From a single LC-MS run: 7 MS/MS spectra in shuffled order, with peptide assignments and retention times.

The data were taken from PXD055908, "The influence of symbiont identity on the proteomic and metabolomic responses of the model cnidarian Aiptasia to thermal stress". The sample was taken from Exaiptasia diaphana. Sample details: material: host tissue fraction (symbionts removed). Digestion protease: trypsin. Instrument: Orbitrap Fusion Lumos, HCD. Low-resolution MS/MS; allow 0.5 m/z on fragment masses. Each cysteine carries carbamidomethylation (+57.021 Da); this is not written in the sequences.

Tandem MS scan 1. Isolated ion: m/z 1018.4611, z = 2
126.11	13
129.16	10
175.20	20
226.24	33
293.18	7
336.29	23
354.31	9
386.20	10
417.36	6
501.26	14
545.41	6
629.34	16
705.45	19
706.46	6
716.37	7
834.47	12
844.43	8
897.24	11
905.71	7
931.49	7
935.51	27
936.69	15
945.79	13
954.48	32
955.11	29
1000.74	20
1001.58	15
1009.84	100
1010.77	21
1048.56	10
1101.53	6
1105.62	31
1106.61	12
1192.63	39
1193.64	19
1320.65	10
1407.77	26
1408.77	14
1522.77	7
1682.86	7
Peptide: KPQCDSQSGLTECQLER
Est. probability: 99%
Matched peaks:
y(1): 175.20
b(2): 226.24
b(3)-H2O: 336.29
b(3): 354.31
y(3): 417.36
y(4): 545.41
b(5): 629.34
y(5): 705.45
y(5) 13C: 706.46
b(6): 716.37
y(6): 834.47
b(7): 844.43
y(15)-H2O 2+: 897.24
b(8): 931.49
y(7): 935.51
y(7) 13C: 936.69
y(16) 2+: 954.48
precursor-H2O 2+: 1009.84
y(8): 1048.56
b(10): 1101.53
y(9): 1105.62
y(9) 13C: 1106.61
y(10): 1192.63
y(10) 13C: 1193.64
y(11): 1320.65
y(12): 1407.77
y(12) 13C: 1408.77
y(13): 1522.77
y(14): 1682.86
Retention time: 21.7 min

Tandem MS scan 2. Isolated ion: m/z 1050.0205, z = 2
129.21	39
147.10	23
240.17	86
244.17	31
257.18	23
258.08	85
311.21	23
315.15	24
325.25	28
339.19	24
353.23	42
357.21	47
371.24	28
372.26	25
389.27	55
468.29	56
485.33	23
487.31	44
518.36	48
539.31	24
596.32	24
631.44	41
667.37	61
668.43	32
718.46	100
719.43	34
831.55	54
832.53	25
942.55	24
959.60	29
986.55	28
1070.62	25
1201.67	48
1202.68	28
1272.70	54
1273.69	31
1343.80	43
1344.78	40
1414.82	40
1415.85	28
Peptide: EQLDQAAAANQQLSLENQK
Est. probability: 99%
Matched peaks:
y(1)-H2O: 129.21
y(1): 147.10
b(2)-H2O: 240.17
y(2)-H2O: 257.18
b(2): 258.08
b(3)-H2O: 353.23
b(3): 371.24
y(3): 389.27
b(4)-H2O: 468.29
y(4): 518.36
b(5)-H2O: 596.32
y(5): 631.44
b(6)-H2O: 667.37
b(6)-H2O 13C: 668.43
y(6): 718.46
y(6) 13C: 719.43
y(7): 831.55
y(7) 13C: 832.53
y(8)-NH3: 942.55
y(8): 959.60
y(9)-NH3: 1070.62
y(10): 1201.67
y(10) 13C: 1202.68
y(11): 1272.70
y(11) 13C: 1273.69
y(12): 1343.80
y(12) 13C: 1344.78
y(13): 1414.82
y(13) 13C: 1415.85
Retention time: 38.8 min

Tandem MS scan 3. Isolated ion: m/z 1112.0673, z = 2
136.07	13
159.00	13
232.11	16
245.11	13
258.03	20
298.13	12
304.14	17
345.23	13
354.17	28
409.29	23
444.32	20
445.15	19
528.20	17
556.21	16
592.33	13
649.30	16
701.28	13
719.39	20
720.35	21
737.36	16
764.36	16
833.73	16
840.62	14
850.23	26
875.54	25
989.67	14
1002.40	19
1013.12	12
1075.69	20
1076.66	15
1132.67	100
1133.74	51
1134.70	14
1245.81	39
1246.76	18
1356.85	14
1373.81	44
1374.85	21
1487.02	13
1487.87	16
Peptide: EEADEYIQIGSLNGLFVLGR
Est. probability: 99%
Matched peaks:
imm Y: 136.07
y(2): 232.11
y(3): 345.23
y(4): 444.32
b(4): 445.15
b(5)-H2O: 556.21
b(6)-H2O: 719.39
b(6): 737.36
b(7): 850.23
y(8): 875.54
y(10): 1075.69
y(10) 13C: 1076.66
y(11): 1132.67
y(11) 13C: 1133.74
y(12): 1245.81
y(12) 13C: 1246.76
y(13)-NH3: 1356.85
y(13): 1373.81
y(13) 13C: 1374.85
y(14): 1487.02
Retention time: 80.6 min

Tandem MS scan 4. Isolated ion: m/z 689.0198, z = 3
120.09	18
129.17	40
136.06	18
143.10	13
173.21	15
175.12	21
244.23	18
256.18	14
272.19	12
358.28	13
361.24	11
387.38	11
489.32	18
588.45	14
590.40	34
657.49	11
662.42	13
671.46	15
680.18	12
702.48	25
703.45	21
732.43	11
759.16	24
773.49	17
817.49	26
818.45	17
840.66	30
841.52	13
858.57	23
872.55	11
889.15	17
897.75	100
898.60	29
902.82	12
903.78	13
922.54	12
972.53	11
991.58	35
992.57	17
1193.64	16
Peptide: DGVNYIRPYDVANVKGER
Est. probability: 99%
Matched peaks:
imm Y: 136.06
b(2): 173.21
y(1): 175.12
a(3): 244.23
b(3): 272.19
a(4): 358.28
y(3): 361.24
y(7) 2+: 387.38
y(4): 489.32
y(5): 588.45
b(6): 662.42
y(6): 702.48
y(13) 2+: 759.16
y(7): 773.49
y(14) 2+: 840.66
y(8): 872.55
y(15) 2+: 897.75
b(10): 1193.64
Retention time: 37.7 min

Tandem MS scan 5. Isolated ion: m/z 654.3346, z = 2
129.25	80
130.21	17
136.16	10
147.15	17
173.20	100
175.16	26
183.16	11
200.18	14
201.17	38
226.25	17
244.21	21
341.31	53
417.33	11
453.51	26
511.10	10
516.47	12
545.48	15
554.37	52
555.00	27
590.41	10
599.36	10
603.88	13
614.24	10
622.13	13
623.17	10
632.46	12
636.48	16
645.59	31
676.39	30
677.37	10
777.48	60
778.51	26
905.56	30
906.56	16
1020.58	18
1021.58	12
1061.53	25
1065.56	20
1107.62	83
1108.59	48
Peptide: TVSDKTCVLER
Est. probability: 99%
Matched peaks:
a(2): 173.20
y(1): 175.16
b(2)-H2O: 183.16
b(2): 201.17
y(3): 417.33
y(7) 2+: 453.51
y(8) 2+: 511.10
y(4): 516.47
y(9)-H2O 2+: 545.48
y(9) 2+: 554.37
y(10) 2+: 603.88
b(6): 632.46
precursor-H2O 2+: 645.59
y(5): 676.39
y(5) 13C: 677.37
y(6): 777.48
y(6) 13C: 778.51
y(7): 905.56
y(7) 13C: 906.56
y(8): 1020.58
y(8) 13C: 1021.58
y(9): 1107.62
y(9) 13C: 1108.59
Retention time: 16.6 min

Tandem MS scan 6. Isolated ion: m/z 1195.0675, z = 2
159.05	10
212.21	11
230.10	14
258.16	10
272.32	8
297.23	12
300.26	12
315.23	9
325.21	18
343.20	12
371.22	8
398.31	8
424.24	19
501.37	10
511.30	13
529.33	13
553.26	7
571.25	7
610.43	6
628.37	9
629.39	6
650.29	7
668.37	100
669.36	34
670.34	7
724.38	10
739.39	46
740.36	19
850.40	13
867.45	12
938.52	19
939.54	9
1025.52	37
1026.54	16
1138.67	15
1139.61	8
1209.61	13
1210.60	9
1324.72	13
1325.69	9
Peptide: AGTIWVNCYDALSAQAPFGGYK
Est. probability: 99%
Matched peaks:
imm W: 159.05
b(3)-H2O: 212.21
b(3): 230.10
a(4): 315.23
b(4)-H2O: 325.21
b(4): 343.20
y(4): 424.24
a(5): 501.37
b(5)-H2O: 511.30
b(5): 529.33
y(5)-H2O: 553.26
y(5): 571.25
b(6)-H2O: 610.43
b(6): 628.37
y(6)-H2O: 650.29
y(6): 668.37
y(6) 13C: 669.36
b(7)-H2O: 724.38
y(7): 739.39
y(7) 13C: 740.36
y(8)-NH3: 850.40
y(8): 867.45
y(9): 938.52
y(9) 13C: 939.54
y(10): 1025.52
y(10) 13C: 1026.54
y(11): 1138.67
y(11) 13C: 1139.61
y(12): 1209.61
y(12) 13C: 1210.60
y(13): 1324.72
y(13) 13C: 1325.69
Retention time: 66.6 min

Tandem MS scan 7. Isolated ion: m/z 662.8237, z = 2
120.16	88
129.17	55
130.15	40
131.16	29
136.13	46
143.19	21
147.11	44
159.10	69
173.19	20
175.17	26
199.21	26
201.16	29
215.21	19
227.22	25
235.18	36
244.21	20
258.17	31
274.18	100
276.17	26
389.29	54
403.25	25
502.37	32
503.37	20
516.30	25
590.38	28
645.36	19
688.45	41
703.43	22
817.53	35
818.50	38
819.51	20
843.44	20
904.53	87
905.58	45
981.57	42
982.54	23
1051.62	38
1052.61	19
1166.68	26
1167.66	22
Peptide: TGDFSEWILEK
Est. probability: 99%
Matched peaks:
imm F: 120.16
y(1)-H2O: 129.17
y(1): 147.11
y(2)-H2O: 258.17
b(3): 274.18
y(2): 276.17
y(3): 389.29
b(4)-H2O: 403.25
y(4): 502.37
y(5): 688.45
y(6): 817.53
y(7): 904.53
y(7) 13C: 905.58
y(8): 1051.62
y(8) 13C: 1052.61
y(9): 1166.68
y(9) 13C: 1167.66
Retention time: 60.1 min